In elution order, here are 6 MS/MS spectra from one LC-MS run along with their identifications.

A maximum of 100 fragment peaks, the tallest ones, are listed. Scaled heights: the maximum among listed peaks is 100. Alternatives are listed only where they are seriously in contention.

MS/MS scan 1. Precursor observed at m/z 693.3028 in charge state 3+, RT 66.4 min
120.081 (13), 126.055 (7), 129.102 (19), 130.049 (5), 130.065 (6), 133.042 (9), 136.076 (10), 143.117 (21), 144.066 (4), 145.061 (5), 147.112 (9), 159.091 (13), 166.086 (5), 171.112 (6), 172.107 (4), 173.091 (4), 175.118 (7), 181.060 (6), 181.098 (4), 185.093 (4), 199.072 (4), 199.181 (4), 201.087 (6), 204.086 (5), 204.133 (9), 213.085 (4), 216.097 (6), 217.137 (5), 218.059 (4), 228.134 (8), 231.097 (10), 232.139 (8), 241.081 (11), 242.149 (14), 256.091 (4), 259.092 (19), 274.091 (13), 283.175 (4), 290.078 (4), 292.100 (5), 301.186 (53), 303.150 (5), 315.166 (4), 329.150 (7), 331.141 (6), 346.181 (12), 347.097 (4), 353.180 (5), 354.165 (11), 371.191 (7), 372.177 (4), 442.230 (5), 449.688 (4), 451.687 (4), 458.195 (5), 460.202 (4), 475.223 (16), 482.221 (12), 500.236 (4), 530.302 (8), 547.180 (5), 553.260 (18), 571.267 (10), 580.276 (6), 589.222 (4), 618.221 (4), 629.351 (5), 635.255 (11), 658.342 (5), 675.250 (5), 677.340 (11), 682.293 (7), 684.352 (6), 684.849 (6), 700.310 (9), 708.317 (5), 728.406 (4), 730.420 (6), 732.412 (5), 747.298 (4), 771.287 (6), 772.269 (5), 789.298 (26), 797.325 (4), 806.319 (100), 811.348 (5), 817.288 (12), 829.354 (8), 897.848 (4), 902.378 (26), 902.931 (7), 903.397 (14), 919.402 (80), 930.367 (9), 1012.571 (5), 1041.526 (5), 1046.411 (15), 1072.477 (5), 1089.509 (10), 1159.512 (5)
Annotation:
m/z 175.118: y(1) +R
m/z 232.139: y(2) +G
m/z 346.181: y(3) +N
m/z 475.223: y(4) +E
m/z 635.255: y(5) +C[+57.0215]
m/z 806.319: y(7) +NG
m/z 919.402: y(8) +L
m/z 460.202: y(8)^2
m/z 1089.509: y(10) +GI
m/z 259.092: b(2) +EE
m/z 372.177: b(3) +L
m/z 500.236: b(4) +Q
m/z 571.267: b(5) +A
m/z 700.310: b(6) +E
m/z 829.354: b(7) +E
m/z 1046.411: b(9) +C[+57.0215]G
m/z 329.150: y(3)-NH3
m/z 458.195: y(4)-NH3
m/z 618.221: y(5)-NH3
m/z 675.250: y(6)-NH3
m/z 789.298: y(7)-NH3
m/z 902.378: y(8)-NH3
m/z 451.687: y(8)-NH3^2
m/z 1072.477: y(10)-NH3
m/z 241.081: b(2)-H2O
m/z 354.165: b(3)-H2O
m/z 482.221: b(4)-H2O
m/z 553.260: b(5)-H2O
m/z 682.293: b(6)-H2O
m/z 811.348: b(7)-H2O
m/z 231.097: a(2)
m/z 143.117: int(GI-CO)
m/z 171.112: int(GI)
m/z 173.091: int(AE-CO)
m/z 201.087: int(AE)
m/z 218.059: int(C[+57.0215]G)
m/z 228.134: int(LN)
m/z 242.149: int(LQ)
m/z 290.078: int(EC[+57.0215])
m/z 331.141: int(C[+57.0215]GI)
m/z 353.180: int(ELQ-H2O)
m/z 371.191: int(ELQ)
m/z 442.230: int(ELQA)
m/z 133.042: imm C(cam)
Potential peptides: {"EELQAEEC[+57.0215]GILNGC[+57.0215]ENGR": "99%"}

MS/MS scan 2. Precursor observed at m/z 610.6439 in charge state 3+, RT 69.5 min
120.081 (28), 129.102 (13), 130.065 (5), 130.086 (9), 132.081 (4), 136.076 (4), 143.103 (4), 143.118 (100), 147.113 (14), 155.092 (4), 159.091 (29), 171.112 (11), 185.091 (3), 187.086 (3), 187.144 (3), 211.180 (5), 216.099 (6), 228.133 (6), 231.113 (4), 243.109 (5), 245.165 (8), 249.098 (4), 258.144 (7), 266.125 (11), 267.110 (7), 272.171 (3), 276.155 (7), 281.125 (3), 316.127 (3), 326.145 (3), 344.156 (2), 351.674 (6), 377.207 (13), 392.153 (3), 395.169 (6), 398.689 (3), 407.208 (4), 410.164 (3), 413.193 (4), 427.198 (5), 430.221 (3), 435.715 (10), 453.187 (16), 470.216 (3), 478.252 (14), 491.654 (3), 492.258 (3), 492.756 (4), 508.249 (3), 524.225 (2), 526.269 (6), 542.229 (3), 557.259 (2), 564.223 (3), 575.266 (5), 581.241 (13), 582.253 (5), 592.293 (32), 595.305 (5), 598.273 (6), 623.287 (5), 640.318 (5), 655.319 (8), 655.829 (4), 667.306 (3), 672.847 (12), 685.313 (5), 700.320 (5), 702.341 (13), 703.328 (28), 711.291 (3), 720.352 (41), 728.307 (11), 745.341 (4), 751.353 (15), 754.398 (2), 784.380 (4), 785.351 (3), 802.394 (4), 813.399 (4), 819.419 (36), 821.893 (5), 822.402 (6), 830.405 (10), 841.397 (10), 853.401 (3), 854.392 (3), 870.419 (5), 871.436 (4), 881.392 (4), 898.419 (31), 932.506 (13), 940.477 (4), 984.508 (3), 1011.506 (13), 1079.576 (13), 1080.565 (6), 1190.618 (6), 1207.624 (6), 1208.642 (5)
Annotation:
m/z 147.113: y(1) +K
m/z 276.155: y(2) +E
m/z 377.207: y(3) +T
m/z 478.252: y(4) +T
m/z 592.293: y(5) +N
m/z 720.352: y(6) +Q
m/z 819.419: y(7) +V
m/z 932.506: y(8) +L
m/z 1079.576: y(9) +F
m/z 1207.624: y(10) +Q
m/z 672.847: y(11)^2 +H
m/z 830.405: y(13)^2 +WE
m/z 171.112: b(2) +GI
m/z 623.287: b(5) +WEH
m/z 751.353: b(6) +Q
m/z 898.419: b(7) +F
m/z 1011.506: b(8) +L
m/z 129.102: y(1)-H2O
m/z 130.086: y(1)-NH3
m/z 258.144: y(2)-H2O
m/z 231.113: y(4)-NH3^2
m/z 575.266: y(5)-NH3
m/z 702.341: y(6)-H2O
m/z 703.328: y(6)-NH3
m/z 351.674: y(6)-H2O^2
m/z 802.394: y(7)-NH3
m/z 1190.618: y(10)-NH3
m/z 595.305: y(10)-H2O^2
m/z 821.893: y(13)-NH3^2
m/z 881.392: b(7)-NH3
m/z 143.118: a(2)
m/z 870.419: a(7)
m/z 216.099: int(NT)
m/z 228.133: int(VQ)
m/z 243.109: int(QN)
m/z 249.098: int(EH-H2O)
m/z 266.125: int(HQ)
m/z 267.110: int(EH)
m/z 316.127: int(WE)
m/z 326.145: int(QNT-H2O)
m/z 344.156: int(QNT)
m/z 395.169: int(EHQ)
m/z 413.193: int(HQF)
m/z 453.187: int(WEH)
m/z 581.241: int(WEHQ)
m/z 120.081: imm F
m/z 159.091: imm W
Potential peptides: {"GIWEHQFLVQNTTEK": "99%"}

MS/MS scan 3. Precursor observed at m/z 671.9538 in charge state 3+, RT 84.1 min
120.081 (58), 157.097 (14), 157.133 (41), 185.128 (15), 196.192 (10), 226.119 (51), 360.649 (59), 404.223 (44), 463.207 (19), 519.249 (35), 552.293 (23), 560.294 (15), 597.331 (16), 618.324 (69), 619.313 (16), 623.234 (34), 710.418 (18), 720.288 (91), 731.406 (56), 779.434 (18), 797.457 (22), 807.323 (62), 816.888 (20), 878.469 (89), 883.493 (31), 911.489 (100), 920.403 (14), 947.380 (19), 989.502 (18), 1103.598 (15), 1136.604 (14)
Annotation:
m/z 463.207: y(4)
m/z 623.234: y(5) +C[+57.0215]
m/z 720.288: y(6) +P
m/z 360.649: y(6)^2
m/z 807.323: y(7) +S
m/z 920.403: y(8) +I
m/z 185.128: b(2) +AI
m/z 947.380: b(9)
m/z 157.133: a(2)
m/z 120.081: imm F
Potential peptides: {"AIASDMQDDFISPC[+57.0215]GAC[+57.0215]R": "90%"}

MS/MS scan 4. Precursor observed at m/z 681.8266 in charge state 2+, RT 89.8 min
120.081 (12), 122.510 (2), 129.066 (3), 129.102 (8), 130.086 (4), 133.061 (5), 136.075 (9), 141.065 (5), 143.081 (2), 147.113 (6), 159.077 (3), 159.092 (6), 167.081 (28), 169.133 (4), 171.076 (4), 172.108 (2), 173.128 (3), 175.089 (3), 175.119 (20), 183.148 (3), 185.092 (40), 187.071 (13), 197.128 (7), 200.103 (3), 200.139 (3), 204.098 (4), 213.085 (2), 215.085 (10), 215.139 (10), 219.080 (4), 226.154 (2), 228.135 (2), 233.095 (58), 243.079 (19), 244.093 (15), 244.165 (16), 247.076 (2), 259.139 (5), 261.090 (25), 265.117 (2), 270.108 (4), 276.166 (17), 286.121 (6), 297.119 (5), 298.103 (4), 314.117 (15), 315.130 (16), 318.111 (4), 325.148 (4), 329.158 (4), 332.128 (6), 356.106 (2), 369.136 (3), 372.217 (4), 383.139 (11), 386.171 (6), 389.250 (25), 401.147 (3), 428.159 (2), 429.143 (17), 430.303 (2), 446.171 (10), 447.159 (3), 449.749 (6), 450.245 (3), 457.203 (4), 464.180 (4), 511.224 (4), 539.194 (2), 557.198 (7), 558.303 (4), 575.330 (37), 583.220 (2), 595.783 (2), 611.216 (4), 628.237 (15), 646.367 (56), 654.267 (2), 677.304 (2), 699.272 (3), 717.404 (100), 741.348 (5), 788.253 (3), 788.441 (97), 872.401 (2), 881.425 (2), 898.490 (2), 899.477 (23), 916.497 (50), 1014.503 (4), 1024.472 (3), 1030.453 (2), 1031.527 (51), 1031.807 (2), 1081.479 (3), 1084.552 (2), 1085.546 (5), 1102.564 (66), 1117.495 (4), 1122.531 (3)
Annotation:
m/z 175.119: y(1) +R
m/z 276.166: y(2) +T
m/z 389.250: y(3) +L
m/z 575.330: y(4) +W
m/z 646.367: y(5) +A
m/z 717.404: y(6) +A
m/z 788.441: y(7) +A
m/z 916.497: y(8) +Q
m/z 1031.527: y(9) +D
m/z 1102.564: y(10) +A
m/z 261.090: b(2) +EM
m/z 332.128: b(3) +A
m/z 447.159: b(4) +D
m/z 259.139: y(2)-NH3
m/z 558.303: y(4)-NH3
m/z 898.490: y(8)-H2O
m/z 899.477: y(8)-NH3
m/z 449.749: y(8)-H2O^2
m/z 450.245: y(8)-NH3^2
m/z 1014.503: y(9)-NH3
m/z 1084.552: y(10)-H2O
m/z 1085.546: y(10)-NH3
m/z 243.079: b(2)-H2O
m/z 314.117: b(3)-H2O
m/z 429.143: b(4)-H2O
m/z 557.198: b(5)-H2O
m/z 628.237: b(6)-H2O
m/z 699.272: b(7)-H2O
m/z 233.095: a(2)
m/z 143.081: int(AA)
m/z 159.077: int(AD-CO)
m/z 172.108: int(QA-CO)
m/z 187.071: int(AD)
m/z 197.128: int(LT-H2O)
m/z 200.103: int(QA)
m/z 215.139: int(LT)
m/z 244.093: int(DQ)
m/z 315.130: int(ADQ)
m/z 318.111: int(MAD)
m/z 329.158: int(AAW)
m/z 446.171: int(MADQ)
m/z 159.092: imm W
Potential peptides: {"EMADQAAAWLTR": "99%"}

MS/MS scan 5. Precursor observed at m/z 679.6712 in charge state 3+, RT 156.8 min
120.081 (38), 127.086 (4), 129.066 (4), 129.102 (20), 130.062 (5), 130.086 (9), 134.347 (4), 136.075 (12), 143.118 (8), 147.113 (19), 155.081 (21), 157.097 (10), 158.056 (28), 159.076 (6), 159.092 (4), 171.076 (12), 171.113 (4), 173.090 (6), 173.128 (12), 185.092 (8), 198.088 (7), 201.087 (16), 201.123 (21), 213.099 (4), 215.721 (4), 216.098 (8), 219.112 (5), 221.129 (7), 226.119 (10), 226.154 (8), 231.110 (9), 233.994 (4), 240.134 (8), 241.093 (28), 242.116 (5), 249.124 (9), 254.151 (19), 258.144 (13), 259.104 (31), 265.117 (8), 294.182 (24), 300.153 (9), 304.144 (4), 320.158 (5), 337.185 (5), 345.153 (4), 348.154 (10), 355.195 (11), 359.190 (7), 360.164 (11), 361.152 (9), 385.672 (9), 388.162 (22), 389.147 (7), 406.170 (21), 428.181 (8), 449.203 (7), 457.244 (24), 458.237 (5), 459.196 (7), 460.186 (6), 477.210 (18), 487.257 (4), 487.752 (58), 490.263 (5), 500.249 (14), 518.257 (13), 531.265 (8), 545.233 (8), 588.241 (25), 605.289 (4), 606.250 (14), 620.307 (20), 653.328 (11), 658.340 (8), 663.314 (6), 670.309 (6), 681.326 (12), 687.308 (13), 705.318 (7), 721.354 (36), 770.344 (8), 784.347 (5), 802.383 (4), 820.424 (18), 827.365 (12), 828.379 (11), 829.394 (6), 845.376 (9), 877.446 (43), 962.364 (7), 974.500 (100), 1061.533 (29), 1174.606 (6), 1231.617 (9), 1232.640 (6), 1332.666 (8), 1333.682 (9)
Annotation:
m/z 147.113: y(1) +K
m/z 294.182: y(2) +F
m/z 457.244: y(3) +Y
m/z 620.307: y(4) +Y
m/z 721.354: y(5) +T
m/z 820.424: y(6) +V
m/z 877.446: y(7) +G
m/z 974.500: y(8) +P
m/z 487.752: y(8)^2
m/z 1061.533: y(9) +S
m/z 531.265: y(9)^2
m/z 1174.606: y(10) +L
m/z 1231.617: y(11) +G
m/z 1332.666: y(12) +T
m/z 158.056: b(1) +[+43.0058]-N
m/z 259.104: b(2) +T
m/z 406.170: b(3) +F
m/z 477.210: b(4) +A
m/z 606.250: b(5) +E
m/z 705.318: b(6) +V
m/z 129.102: y(1)-H2O
m/z 130.086: y(1)-NH3
m/z 658.340: y(12)-NH3^2
m/z 241.093: b(2)-H2O
m/z 388.162: b(3)-H2O
m/z 389.147: b(3)-NH3
m/z 459.196: b(4)-H2O
m/z 460.186: b(4)-NH3
m/z 588.241: b(5)-H2O
m/z 687.308: b(6)-H2O
m/z 845.376: b(8)-H2O
m/z 130.062: a(1)
m/z 231.110: a(2)
m/z 127.086: int(PG-CO)
m/z 143.118: int(GL-CO)
m/z 155.081: int(PG)
m/z 157.097: int(GV)
m/z 159.076: int(TG)
m/z 171.113: int(GL)
m/z 173.090: int(AE-CO)
m/z 173.128: int(VT-CO)
m/z 185.092: int(SP)
m/z 201.087: int(AE)
m/z 201.123: int(VT)
m/z 219.112: int(FA)
m/z 221.129: int(TF-CO)
m/z 240.134: int(VTG-H2O)
m/z 249.124: int(TF)
m/z 254.151: int(PGV)
m/z 258.144: int(VTG)
m/z 265.117: int(TY)
m/z 300.153: int(AEV)
m/z 320.158: int(TFA)
m/z 348.154: int(FAE)
m/z 355.195: int(GLSP)
m/z 359.190: int(TGLS)
m/z 428.181: int(TYY)
m/z 449.203: int(TFAE)
m/z 518.257: int(PGVTY)
m/z 681.326: int(PGVTYY)
m/z 120.081: imm F
m/z 136.075: imm Y
Potential peptides: {"[+43.0058]-NTFAEVTGLSPGVTYYFK": "90%"}

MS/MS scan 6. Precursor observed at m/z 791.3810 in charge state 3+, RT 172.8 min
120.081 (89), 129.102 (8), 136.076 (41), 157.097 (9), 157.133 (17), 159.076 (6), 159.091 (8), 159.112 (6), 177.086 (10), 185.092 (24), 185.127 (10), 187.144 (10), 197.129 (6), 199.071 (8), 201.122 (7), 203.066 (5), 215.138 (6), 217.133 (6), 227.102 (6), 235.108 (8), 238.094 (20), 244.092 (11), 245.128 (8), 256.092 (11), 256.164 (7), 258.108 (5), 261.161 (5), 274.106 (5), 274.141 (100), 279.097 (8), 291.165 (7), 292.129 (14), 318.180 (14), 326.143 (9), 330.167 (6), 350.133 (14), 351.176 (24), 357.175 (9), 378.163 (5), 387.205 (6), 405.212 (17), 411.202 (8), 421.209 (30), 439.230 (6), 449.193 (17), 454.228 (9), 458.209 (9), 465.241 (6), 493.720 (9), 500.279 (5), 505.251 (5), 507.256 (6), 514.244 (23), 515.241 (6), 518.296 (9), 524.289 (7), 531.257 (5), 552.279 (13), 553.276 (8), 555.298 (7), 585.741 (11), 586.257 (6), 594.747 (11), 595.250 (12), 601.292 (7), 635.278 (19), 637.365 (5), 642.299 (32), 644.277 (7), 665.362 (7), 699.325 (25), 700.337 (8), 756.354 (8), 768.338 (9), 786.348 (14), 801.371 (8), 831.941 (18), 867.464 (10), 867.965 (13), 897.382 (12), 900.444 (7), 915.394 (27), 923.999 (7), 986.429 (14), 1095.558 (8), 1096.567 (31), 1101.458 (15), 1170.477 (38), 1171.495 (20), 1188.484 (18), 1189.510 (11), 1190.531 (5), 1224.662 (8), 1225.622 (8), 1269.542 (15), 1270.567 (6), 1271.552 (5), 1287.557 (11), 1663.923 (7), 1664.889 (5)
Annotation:
m/z 177.086: y(2) +SA
m/z 274.141: y(3) +P
m/z 421.209: y(4) +F
m/z 238.094: b(2) +[+43.0058]-GH
m/z 351.176: b(3) +I
m/z 514.244: b(4) +Y
m/z 642.299: b(5) +Q
m/z 699.325: b(6) +G
m/z 786.348: b(7) +S
m/z 915.394: b(8) +E
m/z 458.209: b(8)^2
m/z 986.429: b(9) +A
m/z 493.720: b(9)^2
m/z 1101.458: b(10) +D
m/z 1188.484: b(11) +S
m/z 594.747: b(11)^2
m/z 1287.557: b(12) +V
m/z 644.277: b(12)^2
m/z 159.076: y(2)-H2O
m/z 768.338: b(7)-H2O
m/z 897.382: b(8)-H2O
m/z 449.193: b(8)-H2O^2
m/z 1170.477: b(11)-H2O
m/z 585.741: b(11)-H2O^2
m/z 1269.542: b(12)-H2O
m/z 635.278: b(12)-H2O^2
m/z 157.097: int(PS-CO)
m/z 185.092: int(PS)
m/z 203.066: int(DS)
m/z 217.133: int(FP-CO)
m/z 235.108: int(FS)
m/z 245.128: int(FP)
m/z 261.161: int(FL)
m/z 292.129: int(YQ)
m/z 318.180: int(GFL)
m/z 405.212: int(IYQ)
m/z 120.081: imm F
m/z 136.076: imm Y
m/z 595.250: b(11)^2 M+1
Potential peptides: {"[+43.0058]-GHIYQGSEADSVFSGFLIFPSA": "90%"}

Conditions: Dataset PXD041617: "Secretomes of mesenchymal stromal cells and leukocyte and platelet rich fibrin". The specimen is from Homo sapiens. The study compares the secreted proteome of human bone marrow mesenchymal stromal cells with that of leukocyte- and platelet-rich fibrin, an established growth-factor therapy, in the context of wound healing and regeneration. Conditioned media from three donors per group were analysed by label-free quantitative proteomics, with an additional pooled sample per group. Conditions of this sample: material: L-PRF conditioned medium; extract: conditioned medium, 3 kDa ultrafiltration. Proteins were proteolysed with trypsin. MS2 spectra: HCD, acquired on LTQ Orbitrap Elite.